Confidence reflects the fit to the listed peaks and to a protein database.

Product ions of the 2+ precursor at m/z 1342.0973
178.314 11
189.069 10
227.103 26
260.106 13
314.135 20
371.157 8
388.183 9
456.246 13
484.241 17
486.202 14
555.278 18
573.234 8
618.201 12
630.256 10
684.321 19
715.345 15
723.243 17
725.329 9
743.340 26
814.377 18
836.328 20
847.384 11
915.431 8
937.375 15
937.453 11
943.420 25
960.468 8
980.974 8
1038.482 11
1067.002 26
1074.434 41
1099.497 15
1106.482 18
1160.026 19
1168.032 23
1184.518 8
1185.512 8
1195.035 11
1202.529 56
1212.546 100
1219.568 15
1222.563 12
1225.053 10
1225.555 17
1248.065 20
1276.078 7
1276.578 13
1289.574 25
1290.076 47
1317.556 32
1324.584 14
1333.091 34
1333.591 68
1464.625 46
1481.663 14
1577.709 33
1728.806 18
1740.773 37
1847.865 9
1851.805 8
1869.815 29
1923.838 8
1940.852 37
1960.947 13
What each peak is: b2+ (189.07), internal PE (227.10), b3+ (260.11), internal PES (314.14), internal PESG (371.16), internal PESGL (484.24), b5+ (486.20), internal PESGLA (555.28), b6+ (573.23), b7+ (630.26), a8+ (715.35), y7+ (723.24), b8-H2O+ (725.33), b8+ (743.34), b9+ (814.38), y8+ (836.33), b17-H2O++ (915.43), y9+ (937.38), b10+ (943.42), b18++ (980.97), b20++ (1067.00), y10+ (1074.43), y20++ (1099.50), b11+ (1106.48), b22++ (1168.03), y11-H2O+ (1184.52), y11-NH3+ (1185.51), y11+ (1202.53), y22++ (1212.55), b12+ (1219.57), b23++ (1225.05), b23++ isotope (1225.56), y23++ (1248.07), y24++ (1276.58), b24++ (1289.57), b24++ isotope (1290.08), y12+ (1317.56), precursor-H2O++ (1333.09), precursor-NH3++ (1333.59), y13+ (1464.63), b14+ (1481.66), y14+ (1577.71), b16-H2O+ (1728.81), y15+ (1740.77), b17+ (1847.87), y16-H2O+ (1851.81), y16+ (1869.82), y17-NH3+ (1923.84), y17+ (1940.85), b18+ (1960.95)
Putative peptide: MGAPESGLAEYLFDKHTLGDSDNES
Match probability: 99%
Modifications: none | Formula: C114H171N29O44S | Theoretical neutral mass: 2682.1755 Da | Cleavages seen: 21 of 24 | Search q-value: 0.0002 | Observed mass: 2682.180 Da | Stretches of unproven order: P4-E5, G19-D20, S21-D22

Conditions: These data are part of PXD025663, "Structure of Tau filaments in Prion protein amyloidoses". The material is from Homo sapiens. Sarkosyl-insoluble Tau from frontal cortex grey matter; urea denaturation, TCEP/chloroacetamide, trypsin/Lys-C digestion, Sep-Pak cleanup; 90 min nanoLC on 25 cm EasySpray C18, Orbitrap Fusion Lumos DDA with CID or EThcD/HCD decision tree. Sample details: material: frontal cortex; clinical group: Alzheimer disease; extract: sarkosyl-insoluble Tau fraction. Peptides were produced with trypsin as the protease. Acquisition details: instrument Orbitrap Fusion Lumos, fragmentation HCD.